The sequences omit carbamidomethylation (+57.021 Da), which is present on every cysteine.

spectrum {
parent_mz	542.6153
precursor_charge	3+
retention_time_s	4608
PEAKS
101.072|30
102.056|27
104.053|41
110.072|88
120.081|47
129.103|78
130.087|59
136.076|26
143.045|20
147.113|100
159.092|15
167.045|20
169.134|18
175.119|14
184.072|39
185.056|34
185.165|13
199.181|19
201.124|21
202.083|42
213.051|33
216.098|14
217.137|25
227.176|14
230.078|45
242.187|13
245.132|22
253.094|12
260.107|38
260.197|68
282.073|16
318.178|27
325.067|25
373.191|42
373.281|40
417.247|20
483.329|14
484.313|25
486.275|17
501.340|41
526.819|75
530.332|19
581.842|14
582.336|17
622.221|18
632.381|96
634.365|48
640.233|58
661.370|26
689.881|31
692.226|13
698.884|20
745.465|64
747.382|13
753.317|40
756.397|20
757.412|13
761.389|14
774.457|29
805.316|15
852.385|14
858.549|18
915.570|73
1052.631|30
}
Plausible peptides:
* NDESQHGLLMQLLK - 0.99
Elemental formula: C69H116N20O23S | Monoisotopic mass: 1624.8243 Da | Error: -0.1 ppm | Matched intensity: 69% | Bonds covered: 12 of 13 | Protein: Exportin-7 (XPO7, Q9UIA9) | Location: 208-221 | Stretches of unproven order: S4-Q5
Peak labels: imm(Q) 101.072; imm(E) 102.056; imm(M) 104.053; imm(H) 110.072; y1-H2O+ 129.103; y1-NH3+ 130.087; y1+ 147.113; internal LL-CO 199.181; a2+ 202.083; b2-NH3+ 213.051; internal SQ 216.098; internal LM-CO 217.137; internal LL 227.176; b2+ 230.078; y2-H2O+ 242.187; internal LM 245.132; internal MQ 260.107; y2+ 260.197; internal LMQ 373.191; y3+ 373.281; y4-H2O+ 483.329; y4-NH3+ 484.313; internal LLMQ 486.275; y4+ 501.340; y9++ 526.819; y10-NH3++ 582.336; y5+ 632.381; y11++ 634.365; y12-H2O++ 689.881; y12++ 698.884; y6+ 745.465; y13++ 756.397; y7+ 858.549; y8+ 915.570; y9+ 1052.631

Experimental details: The sample was obtained from Homo sapiens. The sample: material: bladder tissue; method: LC-MS/MS, Q Exactive HF. Spectra were acquired by HCD fragmentation.